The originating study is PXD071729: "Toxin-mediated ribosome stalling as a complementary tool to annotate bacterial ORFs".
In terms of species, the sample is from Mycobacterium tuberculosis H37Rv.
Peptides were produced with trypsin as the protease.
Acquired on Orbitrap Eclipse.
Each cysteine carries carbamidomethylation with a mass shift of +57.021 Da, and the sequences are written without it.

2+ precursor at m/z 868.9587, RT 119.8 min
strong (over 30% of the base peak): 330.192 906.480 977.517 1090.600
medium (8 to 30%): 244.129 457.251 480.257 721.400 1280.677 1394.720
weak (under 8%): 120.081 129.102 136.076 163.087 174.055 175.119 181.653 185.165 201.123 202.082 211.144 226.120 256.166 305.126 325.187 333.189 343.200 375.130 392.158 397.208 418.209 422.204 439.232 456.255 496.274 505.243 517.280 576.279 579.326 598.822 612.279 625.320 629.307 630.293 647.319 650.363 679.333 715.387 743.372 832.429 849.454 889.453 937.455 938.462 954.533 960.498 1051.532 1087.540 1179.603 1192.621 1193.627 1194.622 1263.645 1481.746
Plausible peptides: {"AALSNW(+3.99)IAGQAAVFGTR": 0.90}
Modified residues: oxidation to kynurenine on W6
Chemical formula: C77H121N23O23
Theoretical neutral mass: 1735.9006 Da
Mass error: +1.3 ppm
Explained intensity: 69%
Bond coverage: 13 of 16
Protein match: Putative oxidoreductase Rv1856c (Rv1856c, P9WGQ1)
Precursor neutral mass: 1735.903 Da
Residues the ladder does not order: A1-L3, G15-T16
Labelled peaks:
120.081	immonium F
175.119	y_1
201.123	int. LS
202.082	int. SN
256.166	b_3
305.126	int. NW(+3.99)
325.187	b_4-H2O
333.189	y_3
343.200	b_4
392.158	int. SNW(+3.99)
418.209	int. NW(+3.99)I
439.232	b_5-H2O
480.257	y_4
505.243	int. LSNW(+3.99)
579.326	y_5
629.307	b_6-H2O
630.293	b_6-NH3
647.319	b_6
650.363	y_6
721.400	y_7
743.372	b_7-NH3
832.429	y_8-NH3
849.454	y_8
889.453	y_9-NH3
906.480	y_9
960.498	y_10-NH3
977.517	y_10
1090.600	y_11
1263.645	y_12-NH3
1280.677	y_12
1394.720	y_13
1481.746	y_14